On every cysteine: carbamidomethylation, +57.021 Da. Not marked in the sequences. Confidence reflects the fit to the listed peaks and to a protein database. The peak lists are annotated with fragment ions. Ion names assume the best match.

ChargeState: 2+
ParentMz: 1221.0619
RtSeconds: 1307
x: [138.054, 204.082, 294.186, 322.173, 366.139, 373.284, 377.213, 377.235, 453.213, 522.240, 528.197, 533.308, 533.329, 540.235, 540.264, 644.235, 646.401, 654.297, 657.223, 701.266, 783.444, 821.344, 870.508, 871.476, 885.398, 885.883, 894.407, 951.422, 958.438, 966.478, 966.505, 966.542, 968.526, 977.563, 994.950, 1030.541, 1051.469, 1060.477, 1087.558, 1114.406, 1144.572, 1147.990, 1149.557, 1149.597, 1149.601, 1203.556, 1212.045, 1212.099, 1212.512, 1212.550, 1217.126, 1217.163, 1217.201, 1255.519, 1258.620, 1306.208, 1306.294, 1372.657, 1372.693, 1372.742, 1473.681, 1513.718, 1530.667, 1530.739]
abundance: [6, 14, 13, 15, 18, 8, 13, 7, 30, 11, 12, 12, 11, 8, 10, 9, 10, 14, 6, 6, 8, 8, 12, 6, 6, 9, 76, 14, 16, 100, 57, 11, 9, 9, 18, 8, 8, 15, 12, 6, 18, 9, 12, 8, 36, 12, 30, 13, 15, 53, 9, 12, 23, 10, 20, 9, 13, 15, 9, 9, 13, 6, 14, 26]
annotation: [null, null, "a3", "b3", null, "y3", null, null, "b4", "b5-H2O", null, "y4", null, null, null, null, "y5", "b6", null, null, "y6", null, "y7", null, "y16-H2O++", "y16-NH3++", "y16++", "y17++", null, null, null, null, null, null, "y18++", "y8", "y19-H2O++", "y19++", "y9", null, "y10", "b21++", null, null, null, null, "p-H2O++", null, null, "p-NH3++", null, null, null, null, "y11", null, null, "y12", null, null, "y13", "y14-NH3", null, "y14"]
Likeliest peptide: [Gln->pyro-Glu]-QPIMSNPCGTNNGGCSHLCLIK
Confidence: confident, 99%
Other possibilities: none close
Chemical formula: C99H161N31O33S4
Error: +13.8 ppm
Explained intensity: 47%
Stretches of unproven order: Q1-I3, P7-C8

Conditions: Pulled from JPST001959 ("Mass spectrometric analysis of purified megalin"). The material is from Rattus rattus. Megalin was purified from rat tissue and analysed by mass spectrometry to identify co-purified proteins that may be endogenous ligands. The study consists of a single run of the purified megalin preparation. Conditions of this sample: extract: purified megalin with co-purified proteins. Protease: trypsin. Recorded on TripleTOF 5600.